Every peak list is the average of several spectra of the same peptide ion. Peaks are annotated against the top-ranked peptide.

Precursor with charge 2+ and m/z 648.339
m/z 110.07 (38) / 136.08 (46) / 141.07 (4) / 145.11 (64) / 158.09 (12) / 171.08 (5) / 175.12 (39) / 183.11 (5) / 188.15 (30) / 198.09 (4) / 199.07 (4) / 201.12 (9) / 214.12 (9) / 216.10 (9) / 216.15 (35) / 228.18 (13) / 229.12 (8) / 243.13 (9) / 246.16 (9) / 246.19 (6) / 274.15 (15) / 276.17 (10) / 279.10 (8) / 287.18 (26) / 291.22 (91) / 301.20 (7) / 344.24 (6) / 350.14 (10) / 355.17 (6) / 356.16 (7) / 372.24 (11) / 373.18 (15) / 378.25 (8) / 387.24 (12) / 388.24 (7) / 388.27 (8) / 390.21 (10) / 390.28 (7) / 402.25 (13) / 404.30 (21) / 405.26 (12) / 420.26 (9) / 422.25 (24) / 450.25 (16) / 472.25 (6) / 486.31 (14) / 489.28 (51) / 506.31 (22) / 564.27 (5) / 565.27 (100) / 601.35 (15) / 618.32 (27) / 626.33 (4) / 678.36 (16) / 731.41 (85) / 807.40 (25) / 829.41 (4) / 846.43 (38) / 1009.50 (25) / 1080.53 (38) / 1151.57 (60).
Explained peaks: [(175.12, "y1 +R"), (276.17, "y2 +T"), (390.21, "y3 +N"), (489.28, "y4 +V"), (618.32, "y5 +E"), (731.41, "y6 +I"), (846.43, "y7 +D"), (1009.50, "y8 +Y"), (1080.53, "y9 +A"), (216.15, "b1 +[+144.1021]-A"), (287.18, "b2 +A"), (450.25, "b3 +Y"), (565.27, "b4 +D"), (678.36, "b5 +I"), (807.40, "b6 +E"), (158.09, "y1-NH3"), (373.18, "y3-NH3"), (472.25, "y4-NH3"), (829.41, "y7-NH3"), (188.15, "a1"), (422.25, "a3"), (198.09, "internal NT-H2O"), (201.12, "internal DI-CO"), (214.12, "internal VN"), (216.10, "internal NT"), (229.12, "internal DI"), (243.13, "internal IE"), (279.10, "internal YD"), (350.14, "internal AYD"), (136.08, "imm Y"), (145.11, "intact tag")]
First choice: [+144.1021]-AAYDIEVNTR
Confidence in the match: 0.99
Next best: none
Calculated monoisotopic mass: 1294.6639 Da | Cleavages seen: 9 of 9 | Residues the ladder does not order: none

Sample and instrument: The sample material stems from Plasmodium falciparum. Fragmented by HCD.